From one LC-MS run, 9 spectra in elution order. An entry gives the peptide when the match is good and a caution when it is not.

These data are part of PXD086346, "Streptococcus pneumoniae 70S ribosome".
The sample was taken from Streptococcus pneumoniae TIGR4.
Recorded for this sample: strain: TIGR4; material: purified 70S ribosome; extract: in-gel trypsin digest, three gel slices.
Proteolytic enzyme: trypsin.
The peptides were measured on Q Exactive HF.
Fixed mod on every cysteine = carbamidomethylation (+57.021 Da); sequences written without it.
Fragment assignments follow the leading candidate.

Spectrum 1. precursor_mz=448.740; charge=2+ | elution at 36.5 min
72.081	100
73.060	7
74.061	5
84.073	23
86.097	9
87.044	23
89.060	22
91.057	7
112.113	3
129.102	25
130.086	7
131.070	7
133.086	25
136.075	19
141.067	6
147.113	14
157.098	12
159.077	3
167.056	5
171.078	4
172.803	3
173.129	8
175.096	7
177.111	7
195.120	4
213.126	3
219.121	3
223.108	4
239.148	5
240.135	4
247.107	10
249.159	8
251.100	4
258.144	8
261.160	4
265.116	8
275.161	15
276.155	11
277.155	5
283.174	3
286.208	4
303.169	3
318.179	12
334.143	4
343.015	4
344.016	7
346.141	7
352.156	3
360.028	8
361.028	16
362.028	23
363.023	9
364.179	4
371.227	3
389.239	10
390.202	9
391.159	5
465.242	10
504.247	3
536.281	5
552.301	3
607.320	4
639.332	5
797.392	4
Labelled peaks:
- imm. V, 72.08
- imm. T, 74.06
- imm. L/I, 86.10
- a2, 129.10
- y1-NH3, 130.09
- imm. Y, 136.08
- y1, 147.11
- b2, 157.10
- b3-H2O, 240.14
- b3, 258.14
- y2, 276.16
- y3-H2O, 371.23
- y3, 389.24
- y7-H2O(2+), 390.20
- y4, 552.30
- y5, 639.33
- y7, 797.39
Putative IDs:
1) VGTSYLEK	0.99
Elemental formula: C40H65N9O14
Precursor neutral mass: 895.465 Da
Residues whose order the peaks leave open: none

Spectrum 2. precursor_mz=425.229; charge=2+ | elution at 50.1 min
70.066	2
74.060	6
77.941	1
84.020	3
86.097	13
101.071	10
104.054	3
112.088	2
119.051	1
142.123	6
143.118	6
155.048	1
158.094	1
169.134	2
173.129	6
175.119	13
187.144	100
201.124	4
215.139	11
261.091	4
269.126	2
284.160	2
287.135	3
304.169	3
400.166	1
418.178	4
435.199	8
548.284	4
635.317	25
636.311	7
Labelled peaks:
- a1, 74.06
- imm. L/I, 86.10
- imm. M, 104.05
- imm. R-NH3, 112.09
- y1-NH3, 158.09
- internal LS-CO, 173.13
- y1, 175.12
- a2, 187.14
- internal LS, 201.12
- b2, 215.14
- internal ME, 261.09
- b3-H2O, 284.16
- y2-NH3, 287.14
- y3-NH3, 418.18
- y3, 435.20
- y4, 548.28
- y5, 635.32
Putative IDs:
1) TLSLMER	0.98
Elemental formula: C35H64N10O12S
Precursor neutral mass: 848.443 Da
Residues whose order the peaks leave open: T1-L2, M5-E6

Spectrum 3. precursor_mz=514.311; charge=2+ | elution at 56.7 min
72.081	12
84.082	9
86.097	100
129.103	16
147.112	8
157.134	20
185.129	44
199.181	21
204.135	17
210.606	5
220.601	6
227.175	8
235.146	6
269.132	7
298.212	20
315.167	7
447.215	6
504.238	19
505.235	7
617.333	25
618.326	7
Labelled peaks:
- imm. K-NH3, 84.08
- imm. L/I, 86.10
- y1-H2O, 129.10
- y1, 147.11
- a2, 157.13
- b2, 185.13
- internal LI-CO, 199.18
- y2, 204.14
- internal LI, 227.18
- b3, 298.21
- y3-H2O, 315.17
- y4, 447.22
- y5, 504.24
- y6, 617.33
Putative IDs:
1) IALIIGNEGK	0.99
Elemental formula: C46H82N12O14
Precursor neutral mass: 1026.607 Da
Residues whose order the peaks leave open: I1-A2, N7-E8

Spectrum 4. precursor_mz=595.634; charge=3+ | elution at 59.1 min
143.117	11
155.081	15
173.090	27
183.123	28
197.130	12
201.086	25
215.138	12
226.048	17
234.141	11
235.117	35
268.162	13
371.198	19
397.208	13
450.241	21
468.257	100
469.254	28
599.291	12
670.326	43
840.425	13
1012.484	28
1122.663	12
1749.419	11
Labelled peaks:
- a2, 173.09
- b2, 201.09
- internal LT, 215.14
- y2, 234.14
- internal PH, 235.12
- y3, 371.20
- b4-H2O, 397.21
- y4-H2O, 450.24
- y4, 468.26
- y5, 599.29
- y6, 670.33
- y8, 840.43
- y10, 1012.48
Putative IDs:
1) EALTSTGLGDGIAMPHSK	0.90
Elemental formula: C75H125N21O27S
Precursor neutral mass: 1783.880 Da
Residues whose order the peaks leave open: E1-A2, L3-L8, G9-D10, G11-I12, S17-K18

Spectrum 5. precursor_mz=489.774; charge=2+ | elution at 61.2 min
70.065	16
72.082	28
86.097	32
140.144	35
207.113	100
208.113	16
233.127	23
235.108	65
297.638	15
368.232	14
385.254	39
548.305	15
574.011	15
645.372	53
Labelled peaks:
- imm. P, 70.07
- imm. V, 72.08
- imm. L/I, 86.10
- a2, 207.11
- b2, 235.11
- y3-NH3, 368.23
- y3, 385.25
- y5, 645.37
Putative IDs:
1) SFVPYPIR	0.90
Elemental formula: C48H71N11O11
Precursor neutral mass: 977.533 Da
Residues whose order the peaks leave open: S1-F2, P4-Y5, P6-R8

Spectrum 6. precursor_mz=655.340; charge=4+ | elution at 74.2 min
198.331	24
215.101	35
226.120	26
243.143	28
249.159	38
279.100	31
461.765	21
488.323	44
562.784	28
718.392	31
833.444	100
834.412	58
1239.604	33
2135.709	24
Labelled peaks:
- b2, 215.10
- internal NK, 243.14
- y4, 488.32
- y7, 833.44
- y10, 1239.60
Putative IDs:
1) VDYIAANKIEYVDYKDTELLSR	0.60
Precursor neutral mass: 2617.331 Da

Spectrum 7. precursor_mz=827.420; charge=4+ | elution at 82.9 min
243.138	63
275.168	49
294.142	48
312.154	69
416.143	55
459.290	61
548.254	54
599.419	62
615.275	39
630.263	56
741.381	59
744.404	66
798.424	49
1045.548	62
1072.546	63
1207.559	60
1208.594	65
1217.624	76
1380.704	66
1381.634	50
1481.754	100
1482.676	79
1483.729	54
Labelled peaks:
- b2, 243.14
- y2, 275.17
- b3-H2O, 312.15
- internal NDAD, 416.14
- y4, 459.29
- y13(2+), 741.38
- y19-H2O(2+), 1045.55
- y11, 1217.62
- y12, 1380.70
- y13, 1481.75
- b14-H2O, 1482.68
Putative IDs:
1) EISAEEANKINDADVIITYGDDKTLEALQK	0.30
2) EISAEEANKINDADVIITYGDDKTIEALQK	0.30
Precursor neutral mass: 3305.651 Da

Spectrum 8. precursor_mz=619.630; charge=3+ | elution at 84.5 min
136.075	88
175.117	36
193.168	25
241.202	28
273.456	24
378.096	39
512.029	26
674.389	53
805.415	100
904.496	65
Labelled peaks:
- imm. Y, 136.08
- y1, 175.12
- b3, 378.10
- y5, 674.39
- y6, 805.42
- y7, 904.50
Putative IDs:
1) M(+15.99)DDVIEAYVMEEIKR	0.90
Elemental formula: C79H129N19O28S2
Precursor neutral mass: 1855.868 Da
Residues whose order the peaks leave open: M1-D3, V4-Y8, E11-K14

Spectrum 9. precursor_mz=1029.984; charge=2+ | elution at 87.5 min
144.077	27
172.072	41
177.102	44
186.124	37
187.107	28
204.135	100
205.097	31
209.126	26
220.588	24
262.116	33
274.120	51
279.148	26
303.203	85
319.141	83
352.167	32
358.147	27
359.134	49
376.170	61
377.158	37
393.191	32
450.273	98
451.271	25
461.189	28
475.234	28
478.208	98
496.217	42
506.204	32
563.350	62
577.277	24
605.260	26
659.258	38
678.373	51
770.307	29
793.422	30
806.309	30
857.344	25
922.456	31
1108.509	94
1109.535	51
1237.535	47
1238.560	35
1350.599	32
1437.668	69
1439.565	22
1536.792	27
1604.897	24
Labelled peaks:
- a2, 144.08
- b2, 172.07
- internal GF-CO, 177.10
- y2-H2O, 186.12
- y2-NH3, 187.11
- y2, 204.14
- internal GF, 205.10
- y3, 303.20
- b3, 319.14
- internal FGF, 352.17
- b4-H2O, 358.15
- b4-NH3, 359.13
- y4, 450.27
- b5-NH3, 506.20
- y5, 563.35
- y6, 678.37
- y7, 793.42
- y8, 922.46
- y10, 1108.51
- y11, 1237.54
- y13, 1437.67
Putative IDs:
1) NGFGFVSLEGEEDDLFVGK	0.99
Elemental formula: C93H135N21O32
Precursor neutral mass: 2057.953 Da
Residues whose order the peaks leave open: N1-G2, G4-V6, S7-L8, G10-E11, G18-K19